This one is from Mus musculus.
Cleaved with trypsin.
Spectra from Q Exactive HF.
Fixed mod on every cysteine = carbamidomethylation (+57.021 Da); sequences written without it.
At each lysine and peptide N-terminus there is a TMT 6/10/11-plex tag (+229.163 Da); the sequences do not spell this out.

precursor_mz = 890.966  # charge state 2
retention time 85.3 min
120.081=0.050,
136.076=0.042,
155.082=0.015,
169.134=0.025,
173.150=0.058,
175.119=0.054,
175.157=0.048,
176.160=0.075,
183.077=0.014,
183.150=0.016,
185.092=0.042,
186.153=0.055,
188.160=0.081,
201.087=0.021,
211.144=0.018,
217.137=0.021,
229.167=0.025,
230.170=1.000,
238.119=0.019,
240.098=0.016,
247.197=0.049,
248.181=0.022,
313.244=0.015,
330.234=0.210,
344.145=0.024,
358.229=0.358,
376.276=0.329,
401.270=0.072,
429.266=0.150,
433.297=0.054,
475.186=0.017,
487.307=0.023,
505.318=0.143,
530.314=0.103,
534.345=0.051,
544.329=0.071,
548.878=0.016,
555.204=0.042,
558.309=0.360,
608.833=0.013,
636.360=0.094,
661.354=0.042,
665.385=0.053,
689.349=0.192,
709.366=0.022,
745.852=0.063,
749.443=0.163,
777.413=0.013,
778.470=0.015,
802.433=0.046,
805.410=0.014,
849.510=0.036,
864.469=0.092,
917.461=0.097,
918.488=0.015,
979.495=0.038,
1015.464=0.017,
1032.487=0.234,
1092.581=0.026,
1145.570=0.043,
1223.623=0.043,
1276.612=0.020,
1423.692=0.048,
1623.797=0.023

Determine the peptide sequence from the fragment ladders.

The precursor ion at m/z 890.966 carries charge 2+, so its neutral mass is 1779.917 Da.

With water plus a proton (19.018) as the starting point, the y ladder from the C-terminus reads:
y1 376.276: +357.258 = K(+229.16)
y2 505.318: +129.042 = E
y3 636.360: +131.042 = M
y4 749.443: +113.083 = L/I
y5 864.469: +115.026 = D
y6 979.495: +115.026 = D
y7 1092.581: +113.086 = L/I
y8 1223.623: +131.042 = M
y10 1423.692: +200.069 = perhaps A + E (order unknown)
End of the y ladder to MH+: 357.23 = Q with the terminal +229.16

Reading the b ions from the N-terminus, with a proton (1.007) as the start:
b1 358.229: +357.222 = Q with the terminal +229.16
b2 429.266: +71.037 = A
b3 558.309: +129.043 = E
b4 689.349: +131.040 = M
b5 802.433: +113.084 = L/I
b6 917.461: +115.028 = D
b7 1032.487: +115.026 = D
b8 1145.570: +113.083 = L/I
b9 1276.612: +131.042 = M
Subtracting water and the last b ion from MH+: 486.30 = perhaps E + K(+229.16) (order unknown)

Peptide matched to the spectrum: QAEMLDDLMEK, computed mass 1779.915 Da. Telling L from I takes more than these masses.

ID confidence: near certain
Peaks accounted for: 183.077 [int. AE-H2O], 201.087 [int. AE], 230.170 [intact tag], 330.234 [a1], 344.145 [int. LDD], 358.229 [b1], 376.276 [y1], 401.270 [a2], 429.266 [b2], 475.186 [int. MLDD], 487.307 [y2-H2O], 505.318 [y2], 530.314 [a3], 558.309 [b3], 636.360 [y3], 661.354 [a4], 689.349 [b4], 749.443 [y4], 802.433 [b5], 864.469 [y5], 917.461 [b6], 979.495 [y6], 1015.464 [b7-NH3], 1032.487 [b7], 1092.581 [y7], 1145.570 [b8], 1223.623 [y8], 1276.612 [b9], 1423.692 [y10]